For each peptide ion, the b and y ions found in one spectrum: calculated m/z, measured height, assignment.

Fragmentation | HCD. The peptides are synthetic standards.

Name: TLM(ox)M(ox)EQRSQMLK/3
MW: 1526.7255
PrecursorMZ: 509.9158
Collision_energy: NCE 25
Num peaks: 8
147.113 5 y1
215.139 11 b2
260.197 1 y2
362.174 2 b3
510.269 90 y8 2+
583.786 24 y9 2+
657.304 100 y10 2+
713.846 8 y11 2+

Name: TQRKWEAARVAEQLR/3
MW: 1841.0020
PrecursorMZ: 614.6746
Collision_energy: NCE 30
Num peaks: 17
175.119 100 y1
230.114 9 b2
288.203 10 y2
386.215 12 b3
416.262 15 y3
507.296 99 y9 2+
545.304 9 y4
564.307 28 b9 2+
571.817 10 y10 2+
616.341 33 y5
664.857 18 y11 2+
713.881 42 b12 2+
715.410 36 y6
728.905 49 y12 2+
777.910 36 b13 2+
829.432 33 b6
834.452 38 b14 2+

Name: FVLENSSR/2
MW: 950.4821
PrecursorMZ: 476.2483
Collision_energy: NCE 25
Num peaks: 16
175.119 1 y1
232.117 1 y4 2+
247.144 49 b2
262.151 1 y2
296.638 1 y5 2+
349.183 3 y3
353.180 12 y6 2+
360.228 4 b3
402.714 2 y7 2+
463.226 18 y4
489.271 1 b4
592.269 27 y5
603.314 1 b5
690.346 1 b6
705.353 100 y6
804.421 6 y7

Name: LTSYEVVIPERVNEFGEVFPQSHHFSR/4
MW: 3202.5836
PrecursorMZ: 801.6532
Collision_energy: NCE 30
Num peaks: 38
175.119 12 y1
215.139 45 b2
262.151 7 y2
302.171 4 b3
342.172 4 y5 2+
385.688 5 y6 2+
409.219 11 y3
465.234 4 b4
498.244 84 y8 2+
546.278 16 y4
571.778 37 y9 2+
594.277 13 b5
621.312 10 y10 2+
683.337 12 y5
685.834 7 y11 2+
693.345 19 b6
714.344 10 y12 2+
767.038 100 y19 3+
770.369 17 y6
787.879 6 y13 2+
792.414 14 b7
804.733 62 y20 3+
837.756 65 y21 3+
870.779 48 y22 3+
898.428 7 y7
909.421 4 y15 2+
913.793 27 y23 3+
932.464 5 b24 3+
968.147 10 y24 3+
995.481 77 y8
997.158 28 y25 3+
1030.840 5 y26 3+
1037.006 5 y17 2+
1142.549 29 y9
1150.054 40 y19 2+
1206.596 16 y20 2+
1256.130 14 y21 2+
1305.664 11 y22 2+

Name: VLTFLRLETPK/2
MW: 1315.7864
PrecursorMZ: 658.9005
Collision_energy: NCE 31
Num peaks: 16
147.113 32 y1
213.160 34 b2
244.166 100 y2
314.207 9 b3
345.213 26 y3
502.300 3 y8 2+
552.824 40 y9 2+
609.366 35 y10 2+
730.461 3 b6
743.441 10 y6
856.525 13 y7
972.588 50 b8
1003.594 25 y8
1073.635 82 b9
1104.641 77 y9
1217.725 10 y10

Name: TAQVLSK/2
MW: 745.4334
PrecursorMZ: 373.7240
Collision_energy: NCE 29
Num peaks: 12
147.113 54 y1
173.092 81 b2
234.145 100 y2
287.682 3 y5 2+
301.151 18 b3
323.200 16 y6 2+
347.229 79 y3
400.219 6 b4
446.297 80 y4
513.303 1 b5
574.356 76 y5
645.393 58 y6

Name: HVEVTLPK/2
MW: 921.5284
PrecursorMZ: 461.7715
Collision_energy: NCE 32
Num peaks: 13
147.113 14 y1
237.135 39 b2
244.166 100 y2
283.650 1 b5 2+
357.250 5 y3
366.177 11 b3
458.297 3 y4
465.246 13 b4
557.366 3 y5
566.293 23 b5
679.377 18 b6
686.408 20 y6
785.477 13 y7